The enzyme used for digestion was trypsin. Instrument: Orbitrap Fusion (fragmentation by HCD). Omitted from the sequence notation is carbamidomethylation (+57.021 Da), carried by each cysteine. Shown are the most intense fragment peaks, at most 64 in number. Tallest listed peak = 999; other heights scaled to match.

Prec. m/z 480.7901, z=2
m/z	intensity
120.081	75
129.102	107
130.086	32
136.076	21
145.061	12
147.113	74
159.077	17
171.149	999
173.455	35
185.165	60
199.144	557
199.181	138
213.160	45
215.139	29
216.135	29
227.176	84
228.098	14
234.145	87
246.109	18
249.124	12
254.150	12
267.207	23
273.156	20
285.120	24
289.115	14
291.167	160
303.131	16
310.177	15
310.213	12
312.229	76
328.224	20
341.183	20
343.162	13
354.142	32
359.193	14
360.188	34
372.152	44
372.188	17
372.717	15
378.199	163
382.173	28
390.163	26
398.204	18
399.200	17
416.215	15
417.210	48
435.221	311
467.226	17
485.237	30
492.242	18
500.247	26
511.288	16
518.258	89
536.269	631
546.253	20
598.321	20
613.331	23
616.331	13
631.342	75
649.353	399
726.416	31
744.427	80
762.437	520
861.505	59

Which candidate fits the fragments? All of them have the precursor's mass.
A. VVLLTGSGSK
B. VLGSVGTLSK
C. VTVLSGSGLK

The answer is A. Compare the matched b and y ions: 11 for A, 4 for B and 2 for C.

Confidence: 99%
Peaks accounted for: {"129.102": "y1-18", "130.086": "y1-17", "145.061": "internal-GS", "147.113": "y1", "159.077": "internal-TG", "171.149": "a2", "185.165": "internal-VL-28", "199.144": "b2", "199.181": "internal-LL-28", "213.160": "internal-VL", "215.139": "internal-LT", "216.135": "y2-18", "227.176": "internal-LL", "228.098": "internal-TGS-18", "234.145": "y2", "246.109": "internal-TGS", "273.156": "y3-18", "289.115": "internal-GSGS", "291.167": "y3", "303.131": "internal-TGSG", "310.213": "internal-LLT-18", "312.229": "b3", "328.224": "internal-LLT", "359.193": "internal-LTGS", "360.188": "y4-18", "372.717": "y8-18^2", "378.199": "y4", "417.210": "y5-18", "435.221": "y5", "518.258": "y6-18", "536.269": "y6", "631.342": "y7-18", "649.353": "y7", "744.427": "y8-18", "762.437": "y8", "861.505": "y9"}